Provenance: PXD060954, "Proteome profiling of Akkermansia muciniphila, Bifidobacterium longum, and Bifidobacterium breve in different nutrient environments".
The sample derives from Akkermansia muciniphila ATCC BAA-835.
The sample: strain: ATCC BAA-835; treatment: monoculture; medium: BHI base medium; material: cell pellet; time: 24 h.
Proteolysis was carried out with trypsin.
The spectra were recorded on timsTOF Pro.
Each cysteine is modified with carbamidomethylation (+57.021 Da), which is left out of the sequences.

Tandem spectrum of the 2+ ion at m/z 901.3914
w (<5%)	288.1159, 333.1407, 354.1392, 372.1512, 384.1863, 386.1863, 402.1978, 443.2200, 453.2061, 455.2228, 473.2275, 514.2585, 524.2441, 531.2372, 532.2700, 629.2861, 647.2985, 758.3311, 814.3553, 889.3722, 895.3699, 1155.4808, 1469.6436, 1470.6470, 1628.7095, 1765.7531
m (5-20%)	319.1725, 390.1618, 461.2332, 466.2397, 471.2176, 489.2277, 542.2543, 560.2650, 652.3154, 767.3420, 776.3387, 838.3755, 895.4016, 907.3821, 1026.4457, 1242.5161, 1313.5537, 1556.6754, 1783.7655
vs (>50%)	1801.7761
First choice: SSASGVASEMGADWFGSR
How sure: 99%
Mods: none | Explained intensity: 88% | Bond coverage: 14 of 17 | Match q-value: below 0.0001 | Residues the ladder does not order: G16-R18
Peak assignments: 319.1725 (y(3) +GSR) | 466.2397 (y(4) +F) | 652.3154 (y(5) +W) | 767.3420 (y(6) +D) | 838.3755 (y(7) +A) | 895.4016 (y(8) +G) | 1026.4457 (y(9) +M) | 1155.4808 (y(10) +E) | 1242.5161 (y(11) +S) | 1313.5537 (y(12) +A) | 1469.6436 (y(14) +GV) | 1556.6754 (y(15) +S) | 814.3553 (y(16) 2+ +A) | 333.1407 (b(4)) | 390.1618 (b(5) +G) | 489.2277 (b(6) +V) | 560.2650 (b(7) +A) | 647.2985 (b(8) +S) | 776.3387 (b(9) +E) | 907.3821 (b(10) +M) | 372.1512 (b(5)-H2O) | 471.2176 (b(6)-H2O) | 542.2543 (b(7)-H2O) | 629.2861 (b(8)-H2O) | 758.3311 (b(9)-H2O) | 889.3722 (b(10)-H2O) | 461.2332 (a(6)) | 532.2700 (a(7)) | 1801.7761 (precursor) | 288.1159 (int. ASE) | 1470.6470 (y(14) isotope)